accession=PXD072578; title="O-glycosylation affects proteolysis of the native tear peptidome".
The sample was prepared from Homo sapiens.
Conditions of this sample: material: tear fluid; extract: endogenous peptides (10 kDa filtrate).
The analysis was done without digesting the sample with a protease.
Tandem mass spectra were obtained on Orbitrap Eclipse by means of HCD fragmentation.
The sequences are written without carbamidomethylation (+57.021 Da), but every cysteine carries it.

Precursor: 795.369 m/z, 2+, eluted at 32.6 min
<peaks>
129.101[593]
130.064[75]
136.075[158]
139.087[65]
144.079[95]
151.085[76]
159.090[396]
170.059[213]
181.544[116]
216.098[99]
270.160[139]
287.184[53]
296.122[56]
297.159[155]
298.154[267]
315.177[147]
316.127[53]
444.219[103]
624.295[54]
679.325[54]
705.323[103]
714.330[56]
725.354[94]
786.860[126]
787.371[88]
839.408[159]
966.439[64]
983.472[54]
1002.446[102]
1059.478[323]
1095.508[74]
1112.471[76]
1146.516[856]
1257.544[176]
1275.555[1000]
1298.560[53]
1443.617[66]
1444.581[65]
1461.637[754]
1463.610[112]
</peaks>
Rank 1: KWESGYNTRATNY (99%)
Elemental formula: C70H100N20O23; Calculated mass: 1588.7270 Da; Explained intensity: 70%; Bond coverage: 9 of 12; Organism: Homo sapiens; Neutral mass: 1588.723 Da
Fragment annotation: 136.08 Y immonium, 159.09 W immonium, 216.10 internal NT, 287.18 a2+, 296.12 y2+, 298.15 b2-NH3+, 315.18 b2+, 316.13 internal WE, 444.22 b3+, 624.30 y5+, 725.35 y6+, 786.86 parent-NH3++, 839.41 y7+, 966.44 b8+, 1002.45 y8+, 1059.48 y9+, 1146.52 y10+, 1257.54 y11-H2O+, 1275.56 y11+, 1443.62 y12-H2O+, 1444.58 y12-NH3+, 1461.64 y12+